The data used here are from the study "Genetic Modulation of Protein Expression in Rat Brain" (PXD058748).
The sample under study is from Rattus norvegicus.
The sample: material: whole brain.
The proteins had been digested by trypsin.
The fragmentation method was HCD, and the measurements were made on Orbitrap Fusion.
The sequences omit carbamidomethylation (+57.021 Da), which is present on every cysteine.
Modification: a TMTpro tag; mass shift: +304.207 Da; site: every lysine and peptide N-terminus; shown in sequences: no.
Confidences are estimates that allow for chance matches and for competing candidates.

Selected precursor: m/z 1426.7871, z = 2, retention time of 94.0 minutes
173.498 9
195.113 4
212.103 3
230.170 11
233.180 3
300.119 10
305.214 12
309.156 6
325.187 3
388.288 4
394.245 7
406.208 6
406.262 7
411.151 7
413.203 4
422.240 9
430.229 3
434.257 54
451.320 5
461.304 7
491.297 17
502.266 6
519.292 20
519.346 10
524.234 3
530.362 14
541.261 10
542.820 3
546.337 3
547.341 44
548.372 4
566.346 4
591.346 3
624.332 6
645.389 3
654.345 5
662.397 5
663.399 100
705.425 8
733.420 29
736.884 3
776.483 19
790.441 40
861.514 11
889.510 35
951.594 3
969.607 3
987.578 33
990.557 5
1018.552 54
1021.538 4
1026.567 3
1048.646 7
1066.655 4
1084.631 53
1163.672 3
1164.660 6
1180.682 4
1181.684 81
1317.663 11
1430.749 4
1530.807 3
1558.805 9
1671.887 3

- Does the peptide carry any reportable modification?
  None to report.

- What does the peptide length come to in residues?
  A total of 20 residues.

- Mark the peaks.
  {"566.35": "y2 +KD", "663.40": "y3 +P", "776.48": "y4 +L", "987.58": "y6 +PN", "1084.63": "y7 +P", "1181.68": "y8 +P", "434.26": "b1 +E", "547.34": "b2 +I", "733.42": "b3 +W", "790.44": "b4 +G", "889.51": "b5 +V", "1018.55": "b6 +E", "1317.66": "b9 +PSD", "1430.75": "b10 +L", "1558.81": "b11 +Q", "1671.89": "b12 +I", "645.39": "y3-H2O", "1163.67": "y8-H2O", "1164.66": "y8-NH3", "406.26": "a1", "519.35": "a2", "705.43": "a3", "861.51": "a5", "990.56": "a6", "1530.81": "a11", "195.11": "PP internal", "212.10": "PN internal", "300.12": "PSD internal", "309.16": "PPN internal", "325.19": "PNL internal", "406.21": "PPPN internal", "413.20": "VEPS internal", "422.24": "PPNL internal", "519.29": "PPPNL internal", "530.36": "PK internal", "541.26": "PSDLQ internal", "654.35": "PSDLQI internal", "951.59": "PPNLPK internal", "305.21": "whole tag"}

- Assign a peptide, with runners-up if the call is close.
  EIWGVEPSDLQIPPPNLPKD
Est. probability: 99%
Alternative assignments: n/a